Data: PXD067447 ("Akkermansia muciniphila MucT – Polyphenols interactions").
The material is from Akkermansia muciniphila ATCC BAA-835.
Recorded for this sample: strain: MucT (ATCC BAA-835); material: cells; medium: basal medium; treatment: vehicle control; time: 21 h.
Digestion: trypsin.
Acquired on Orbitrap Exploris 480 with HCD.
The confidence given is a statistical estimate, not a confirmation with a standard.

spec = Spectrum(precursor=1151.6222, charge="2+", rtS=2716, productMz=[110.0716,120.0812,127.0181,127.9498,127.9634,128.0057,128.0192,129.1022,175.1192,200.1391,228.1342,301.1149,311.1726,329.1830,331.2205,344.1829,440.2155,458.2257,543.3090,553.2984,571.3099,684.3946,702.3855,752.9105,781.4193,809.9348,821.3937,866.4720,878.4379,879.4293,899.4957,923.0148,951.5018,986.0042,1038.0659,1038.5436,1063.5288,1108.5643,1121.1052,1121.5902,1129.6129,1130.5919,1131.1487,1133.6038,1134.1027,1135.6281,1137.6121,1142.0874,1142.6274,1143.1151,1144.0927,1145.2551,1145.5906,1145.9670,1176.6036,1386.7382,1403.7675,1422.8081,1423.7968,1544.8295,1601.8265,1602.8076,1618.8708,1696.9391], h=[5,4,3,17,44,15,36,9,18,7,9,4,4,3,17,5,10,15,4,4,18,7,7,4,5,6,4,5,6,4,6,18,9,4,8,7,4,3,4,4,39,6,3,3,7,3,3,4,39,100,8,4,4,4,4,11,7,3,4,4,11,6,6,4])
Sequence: NITELIGGTPLLELTNYERR [secure, 99%]
Modifications: none | Precursor mass error: -1.3 ppm | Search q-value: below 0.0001 | Protein: Cysteine synthase (Amuc_2014, B2UP53) | Position in protein: 6-25 | Organism: Akkermansia muciniphila | Measured neutral mass: 2301.230 Da
Peak identities:
y1 +R	175.1192
y2 +R	331.2205
y7	951.5018
y11	1403.7675
y11^2	702.3855
y12^2 +T	752.9105
y13^2 +G	781.4193
y14 +G	1618.8708
y14^2	809.9348
y15^2 +I	866.4720
y16^2 +L	923.0148
y18^2 +TE	1038.0659
b2 +NI	228.1342
b3 +T	329.1830
b4 +E	458.2257
b5 +L	571.3099
b6 +I	684.3946
y6-NH3	821.3937
y8-NH3	1063.5288
y9-NH3	1176.6036
y11-NH3	1386.7382
y14-NH3	1601.8265
b3-H2O	311.1726
b4-H2O	440.2155
b5-H2O	553.2984
a2	200.1391
parent-H2O^2	1142.6274
parent-NH3^2	1143.1151
ITE internal	344.1829